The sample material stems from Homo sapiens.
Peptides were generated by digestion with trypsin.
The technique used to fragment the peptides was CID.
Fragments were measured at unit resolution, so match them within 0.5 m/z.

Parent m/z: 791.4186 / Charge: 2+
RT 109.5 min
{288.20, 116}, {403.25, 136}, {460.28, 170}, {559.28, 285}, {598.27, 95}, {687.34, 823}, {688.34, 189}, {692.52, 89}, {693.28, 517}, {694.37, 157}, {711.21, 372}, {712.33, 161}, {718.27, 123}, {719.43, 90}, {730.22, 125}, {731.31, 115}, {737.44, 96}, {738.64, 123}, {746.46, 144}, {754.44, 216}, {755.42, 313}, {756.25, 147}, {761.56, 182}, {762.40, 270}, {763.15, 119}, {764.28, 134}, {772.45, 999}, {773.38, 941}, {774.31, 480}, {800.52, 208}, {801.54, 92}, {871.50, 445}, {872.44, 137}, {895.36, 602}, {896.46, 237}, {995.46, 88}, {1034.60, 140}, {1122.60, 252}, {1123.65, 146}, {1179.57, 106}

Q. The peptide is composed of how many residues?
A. The peptide is 14 residues long.

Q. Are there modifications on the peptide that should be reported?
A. Yes, it has cyclisation to pyroglutamate on the N-terminus.

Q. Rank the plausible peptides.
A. [Gln->pyro-Glu]-QQQETLAIQVGDLR (99%)

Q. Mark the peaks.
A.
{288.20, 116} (y2), {403.25, 136} (y3), {460.28, 170} (y4), {559.28, 285} (y5), {598.27, 95} (b5), {687.34, 823} (y6), {688.34, 189} (y6 iso1), {692.52, 89} (none), {693.28, 517} (b6-H2O), {694.37, 157} (none), {711.21, 372} (b6), {712.33, 161} (b6 iso1), {718.27, 123} (none), {719.43, 90} (none), {730.22, 125} (none), {731.31, 115} (none), {737.44, 96} (none), {738.64, 123} (none), {746.46, 144} (none), {754.44, 216} (none), {755.42, 313} (none), {756.25, 147} (none), {761.56, 182} (none), {762.40, 270} (none), {763.15, 119} (none), {764.28, 134} (b7-H2O), {772.45, 999} (none), {773.38, 941} (none), {774.31, 480} (none), {800.52, 208} (y7), {801.54, 92} (y7 iso1), {871.50, 445} (y8), {872.44, 137} (y8 iso1), {895.36, 602} (b8), {896.46, 237} (b8 iso1), {995.46, 88} (a9), {1034.60, 140} (none), {1122.60, 252} (b10), {1123.65, 146} (b10 iso1), {1179.57, 106} (b11)